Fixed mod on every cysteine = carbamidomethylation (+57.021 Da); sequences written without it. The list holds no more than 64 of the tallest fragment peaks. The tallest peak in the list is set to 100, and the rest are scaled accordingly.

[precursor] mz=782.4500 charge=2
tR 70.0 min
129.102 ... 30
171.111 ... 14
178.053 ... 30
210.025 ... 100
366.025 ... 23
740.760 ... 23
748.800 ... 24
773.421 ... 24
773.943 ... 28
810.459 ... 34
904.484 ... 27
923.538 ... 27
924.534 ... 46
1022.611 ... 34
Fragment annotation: 810.459: y7 | 923.538: y8 +I | 1022.611: y9 +V | 773.943: precursor-17^2+
Match: QSNVLVISHQAVLR (confidence 60%)

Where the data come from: Origin (species): Caenorhabditis elegans. Sample conditions: material: whole worms; extract: tryptic digest of worm lysate. Proteolysis was carried out with trypsin. Instrument: Q Exactive.